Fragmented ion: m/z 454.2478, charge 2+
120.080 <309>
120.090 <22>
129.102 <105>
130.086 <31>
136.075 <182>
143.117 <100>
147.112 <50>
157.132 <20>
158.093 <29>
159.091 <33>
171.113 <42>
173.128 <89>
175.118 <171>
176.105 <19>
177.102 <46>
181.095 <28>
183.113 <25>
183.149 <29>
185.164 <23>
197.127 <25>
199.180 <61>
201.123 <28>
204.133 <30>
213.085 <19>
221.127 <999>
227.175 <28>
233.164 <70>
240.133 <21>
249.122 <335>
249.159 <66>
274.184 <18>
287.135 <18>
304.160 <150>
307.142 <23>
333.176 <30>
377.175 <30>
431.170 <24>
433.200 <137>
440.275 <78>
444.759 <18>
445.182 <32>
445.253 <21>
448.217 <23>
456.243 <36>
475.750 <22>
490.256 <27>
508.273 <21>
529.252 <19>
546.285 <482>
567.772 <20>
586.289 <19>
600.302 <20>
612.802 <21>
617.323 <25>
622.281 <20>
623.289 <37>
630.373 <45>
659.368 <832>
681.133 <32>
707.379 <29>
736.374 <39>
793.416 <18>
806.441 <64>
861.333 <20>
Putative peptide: TFIIEER (near certain)
Modifications: none
Elemental formula: C41H66N10O13
Calculated monoisotopic mass: 906.4811 Da
Explained intensity: 66%
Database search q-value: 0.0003
Protein's organism: Caenorhabditis elegans
Observed mass: 906.481 Da
Order not shown by the fragments: none
Peaks accounted for:
120.080 <309> "F immonium"
120.090 <22> "unknown"
129.102 <105> "unknown"
130.086 <31> "unknown"
136.075 <182> "unknown"
143.117 <100> "unknown"
147.112 <50> "unknown"
157.132 <20> "unknown"
158.093 <29> "y1-NH3+"
159.091 <33> "unknown"
171.113 <42> "unknown"
173.128 <89> "unknown"
175.118 <171> "y1+"
176.105 <19> "unknown"
177.102 <46> "unknown"
181.095 <28> "unknown"
183.113 <25> "unknown"
183.149 <29> "unknown"
185.164 <23> "unknown"
197.127 <25> "unknown"
199.180 <61> "II-CO internal"
201.123 <28> "unknown"
204.133 <30> "unknown"
213.085 <19> "unknown"
221.127 <999> "a2+"
227.175 <28> "II internal"
233.164 <70> "unknown"
240.133 <21> "unknown"
249.122 <335> "b2+"
249.159 <66> "unknown"
274.184 <18> "unknown"
287.135 <18> "y2-NH3+"
304.160 <150> "y2+"
307.142 <23> "unknown"
333.176 <30> "unknown"
377.175 <30> "unknown"
431.170 <24> "unknown"
433.200 <137> "y3+"
440.275 <78> "unknown"
444.759 <18> "unknown"
445.182 <32> "unknown"
445.253 <21> "unknown"
448.217 <23> "unknown"
456.243 <36> "unknown"
475.750 <22> "unknown"
490.256 <27> "unknown"
508.273 <21> "unknown"
529.252 <19> "unknown"
546.285 <482> "y4+"
567.772 <20> "unknown"
586.289 <19> "unknown"
600.302 <20> "unknown"
612.802 <21> "unknown"
617.323 <25> "unknown"
622.281 <20> "unknown"
623.289 <37> "unknown"
630.373 <45> "unknown"
659.368 <832> "y5+"
681.133 <32> "unknown"
707.379 <29> "unknown"
736.374 <39> "unknown"
793.416 <18> "unknown"
806.441 <64> "y6+"
861.333 <20> "unknown"

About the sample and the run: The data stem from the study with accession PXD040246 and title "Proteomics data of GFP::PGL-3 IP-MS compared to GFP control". The sample originates from Caenorhabditis elegans. Sample conditions: material: embryos; treatment: heat stress (26 °C); extract: GFP-Trap immunoprecipitation. Digestion enzyme: trypsin. Fragmentation was carried out by HCD, with Orbitrap Exploris 480 as the instrument.